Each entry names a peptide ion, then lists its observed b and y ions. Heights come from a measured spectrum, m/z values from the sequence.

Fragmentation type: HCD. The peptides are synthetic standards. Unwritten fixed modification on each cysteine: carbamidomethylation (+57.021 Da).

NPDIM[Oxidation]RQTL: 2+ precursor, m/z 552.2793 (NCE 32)
(495.26, 100%) y8 2+
(777.43, 70%) y6
(892.46, 57%) y7
(664.34, 55%) y5
(212.10, 38%) b2
(517.31, 32%) y4
(233.15, 22%) y2
(132.10, 17%) y1
(327.13, 12%) b3
(989.51, 7%) y8
(871.41, 5%) b7
(743.35, 4%) b6
(389.22, 3%) y6 2+
(436.21, 3%) b7 2+
(372.18, 2%) b6 2+
(972.46, 2%) b8

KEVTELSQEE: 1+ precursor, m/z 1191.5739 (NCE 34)
(700.39, 100%) b6
(587.30, 84%) b5
(787.42, 52%) b7
(357.21, 43%) b3
(915.48, 39%) b8
(1044.52, 34%) b9
(258.14, 26%) b2
(458.26, 23%) b4
(492.19, 8%) y4
(277.10, 8%) y2
(405.16, 7%) y3
(148.06, 6%) y1
(605.28, 6%) y5
(835.37, 4%) y7

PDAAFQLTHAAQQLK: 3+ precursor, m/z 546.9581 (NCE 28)
(771.41, 100%) y14 2+
(713.89, 85%) y13 2+
(213.09, 50%) b2
(642.86, 47%) y11 2+
(678.38, 34%) y12 2+
(658.39, 27%) y6
(284.12, 25%) b3
(795.45, 22%) y7
(147.11, 22%) y1
(896.49, 20%) y8
(626.31, 20%) b12 2+
(398.23, 18%) y7 2+
(587.35, 15%) y5
(569.32, 15%) y10 2+
(355.16, 12%) b4
(690.34, 11%) b13 2+
(491.24, 10%) b9 2+
(448.75, 10%) y8 2+
(260.20, 9%) y2
(1009.58, 9%) y9
(630.29, 8%) b6
(502.23, 7%) b5
(516.31, 7%) y4
(743.37, 6%) b7
(505.29, 6%) y9 2+
(526.76, 6%) b10 2+
(388.26, 4%) y3

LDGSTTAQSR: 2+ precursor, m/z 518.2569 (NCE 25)
(807.40, 100%) y8
(229.12, 69%) b2
(663.34, 60%) y6
(922.42, 50%) y9
(562.29, 45%) y5
(461.25, 31%) y4
(750.37, 17%) y7
(390.21, 16%) y3
(373.17, 13%) b4
(286.14, 13%) b3
(175.12, 8%) y1
(262.15, 8%) y2
(474.22, 4%) b5

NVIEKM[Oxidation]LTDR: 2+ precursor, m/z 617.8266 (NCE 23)
(511.27, 100%) y8 2+
(214.12, 49%) b2
(1021.53, 36%) y8
(908.45, 35%) y7
(327.20, 22%) b3
(651.31, 21%) y5
(779.41, 20%) y6
(175.12, 20%) y1
(560.81, 15%) y9 2+
(456.25, 12%) b4
(1060.53, 10%) b9
(504.28, 7%) y4
(844.46, 7%) b7
(391.19, 6%) y3
(454.73, 5%) y7 2+
(290.15, 4%) y2
(390.21, 3%) y6 2+
(731.38, 3%) b6
(945.51, 1%) b8
(422.73, 1%) b7 2+

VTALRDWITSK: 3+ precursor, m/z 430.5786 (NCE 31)
(595.83, 100%) y10 2+
(545.31, 71%) y9 2+
(234.14, 33%) y2
(335.19, 28%) y3
(147.11, 20%) y1
(201.12, 13%) b2
(509.79, 9%) y8 2+
(634.36, 5%) y5
(448.28, 4%) y4
(749.38, 2%) y6
(453.25, 2%) y7 2+
(905.48, 2%) y7
(1018.57, 1%) y8
(842.45, 1%) b7
(656.37, 1%) b6

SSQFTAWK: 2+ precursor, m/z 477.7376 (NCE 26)
(652.35, 100%) y5
(780.40, 62%) y6
(175.07, 41%) b2
(505.28, 38%) y4
(390.71, 25%) y6 2+
(333.19, 22%) y2
(404.23, 21%) y3
(147.11, 18%) y1
(434.22, 13%) y7 2+
(303.13, 9%) b3
(867.44, 8%) y7
(450.20, 5%) b4
(622.28, 2%) b6
(551.25, 2%) b5
(808.36, 2%) b7
(253.14, 2%) y4 2+
(326.68, 1%) y5 2+

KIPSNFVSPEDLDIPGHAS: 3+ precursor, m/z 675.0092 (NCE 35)
(468.22, 100%) y5
(314.15, 19%) y3
(581.30, 15%) y6
(873.48, 14%) b8
(687.38, 11%) b6
(786.45, 9%) b7
(696.33, 9%) y7
(540.31, 8%) b5
(242.19, 7%) b2
(371.17, 7%) y4
(1214.61, 5%) b11
(575.77, 5%) y11 2+
(924.44, 4%) y9
(234.61, 4%) y5 2+
(809.42, 4%) y8
(1150.54, 3%) y11
(1053.48, 2%) y10
(1237.57, 2%) y12
(1099.58, 1%) b10
(619.29, 1%) y12 2+
(1442.72, 1%) b13
(344.19, 1%) b6 2+
(106.05, 1%) y1
(177.09, 1%) y2
(339.24, 1%) b3

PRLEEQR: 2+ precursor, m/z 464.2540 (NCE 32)
(303.18, 100%) y2
(625.33, 89%) b5
(175.12, 54%) y1
(674.35, 39%) y5
(753.39, 27%) b6
(496.29, 26%) b4
(254.16, 23%) b2
(561.26, 12%) y4
(432.22, 11%) y3
(415.73, 5%) y6 2+
(313.17, 4%) b5 2+

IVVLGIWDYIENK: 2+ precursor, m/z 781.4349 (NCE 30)
(213.16, 100%) b2
(1137.56, 52%) y9
(781.37, 48%) y6
(312.23, 42%) b3
(967.45, 41%) y7
(1250.64, 26%) y10
(482.33, 13%) b5
(1349.71, 12%) y11
(147.11, 8%) y1
(261.16, 7%) y2

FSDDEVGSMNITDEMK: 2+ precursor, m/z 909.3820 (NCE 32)
(1125.49, 100%) y10
(623.27, 47%) y5
(1224.56, 31%) y11
(850.40, 22%) y7
(522.22, 21%) y4
(465.16, 20%) b4
(1068.47, 20%) y9
(981.44, 18%) y8
(235.11, 17%) b2
(594.20, 16%) b5
(736.35, 16%) y6
(278.15, 16%) y2
(350.13, 9%) b3
(407.20, 9%) y3
(147.11, 8%) y1
(1353.60, 6%) y12
(1468.63, 6%) y13
(1583.66, 5%) y14
(693.27, 3%) b6
(1082.41, 1%) b10
(1670.69, 1%) y15